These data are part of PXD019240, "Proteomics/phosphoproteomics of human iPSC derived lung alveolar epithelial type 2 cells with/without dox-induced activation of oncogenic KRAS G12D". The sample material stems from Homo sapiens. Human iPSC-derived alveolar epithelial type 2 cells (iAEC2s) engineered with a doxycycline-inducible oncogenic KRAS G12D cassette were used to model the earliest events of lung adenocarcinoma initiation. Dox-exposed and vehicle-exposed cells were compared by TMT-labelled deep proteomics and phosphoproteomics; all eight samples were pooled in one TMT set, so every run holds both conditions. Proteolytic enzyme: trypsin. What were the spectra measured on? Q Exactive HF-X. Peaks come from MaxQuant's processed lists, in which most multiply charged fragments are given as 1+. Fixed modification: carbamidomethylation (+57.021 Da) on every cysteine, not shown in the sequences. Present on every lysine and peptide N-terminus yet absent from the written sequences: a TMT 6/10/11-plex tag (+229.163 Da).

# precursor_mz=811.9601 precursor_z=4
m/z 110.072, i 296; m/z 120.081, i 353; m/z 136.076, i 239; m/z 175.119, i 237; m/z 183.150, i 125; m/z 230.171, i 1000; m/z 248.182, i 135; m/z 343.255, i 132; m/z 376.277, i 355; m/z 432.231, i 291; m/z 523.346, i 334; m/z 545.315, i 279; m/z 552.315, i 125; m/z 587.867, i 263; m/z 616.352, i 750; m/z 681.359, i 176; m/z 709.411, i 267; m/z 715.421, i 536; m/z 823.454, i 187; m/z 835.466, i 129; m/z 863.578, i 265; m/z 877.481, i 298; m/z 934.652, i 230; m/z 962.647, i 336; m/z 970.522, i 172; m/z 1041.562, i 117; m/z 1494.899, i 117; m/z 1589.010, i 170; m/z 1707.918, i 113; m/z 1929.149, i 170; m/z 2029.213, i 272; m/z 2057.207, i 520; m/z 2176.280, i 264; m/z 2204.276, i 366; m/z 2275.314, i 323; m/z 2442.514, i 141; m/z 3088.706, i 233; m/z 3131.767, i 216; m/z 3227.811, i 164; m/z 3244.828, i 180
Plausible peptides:
1. LYKVPDGKPENQFAFNGEFK - 99%
Chemical formula: C141[13C]16H238N30[15N]4O39
Cleavages seen: 13 of 19
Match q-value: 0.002
Source protein: Inorganic pyrophosphatase 2, mitochondrial (PPA2, Q9H2U2)
Taxon: Homo sapiens
Precursor neutral mass: 3243.811 Da
Peak labels: {"120.081": "imm(F)", "136.076": "imm(Y)", "230.171": "cleaved tag", "343.255": "b1", "376.277": "y1", "523.346": "y2", "587.867": "b6(2+)", "709.411": "y4", "823.454": "y5", "863.578": "b3", "934.652": "a4", "962.647": "b4", "970.522": "y6", "1041.562": "y7", "1589.010": "b8", "1929.149": "b11", "2029.213": "a12", "2057.207": "b12", "2176.280": "a13", "2204.276": "b13", "2275.314": "b14", "3244.828": "precursor"}